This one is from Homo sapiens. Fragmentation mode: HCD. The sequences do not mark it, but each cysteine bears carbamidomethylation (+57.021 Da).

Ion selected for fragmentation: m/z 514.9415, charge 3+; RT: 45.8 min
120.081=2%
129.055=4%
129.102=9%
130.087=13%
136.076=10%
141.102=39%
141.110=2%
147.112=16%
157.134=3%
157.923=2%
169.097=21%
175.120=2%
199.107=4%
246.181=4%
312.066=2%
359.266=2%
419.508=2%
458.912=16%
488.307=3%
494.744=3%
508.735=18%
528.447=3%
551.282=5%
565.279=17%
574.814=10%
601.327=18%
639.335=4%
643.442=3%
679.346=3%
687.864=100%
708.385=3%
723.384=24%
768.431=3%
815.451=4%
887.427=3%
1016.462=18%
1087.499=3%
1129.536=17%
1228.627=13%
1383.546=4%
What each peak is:
- 147.112: y(1) +K
- 246.181: y(2) +V
- 359.266: y(3) +L
- 488.307: y(4) +E
- 574.814: y(9)++
- 639.335: y(10)++ +E
- 687.864: y(11)++ +P
- 458.912: y(11)+++
- 723.384: y(12)++ +A
- 169.097: b(2) +PA
- 129.102: y(1)-H2O
- 130.087: y(1)-NH3
- 679.346: y(11)-NH3++
- 141.102: a(2)
- 120.081: immonium F
Possible identities:
* PAPELDRFEELVK (0.99)
Elemental formula: C70H111N17O22 | Mass error: -4.1 ppm | Bond coverage: 8 of 12 | Protein: UPF0193 protein EVG1 (C22orf23, Q9BZE7) | Location: 151-163 | Protein's organism: Homo sapiens | Precursor neutral mass: 1541.803 Da | Residues the ladder does not order: L5-E9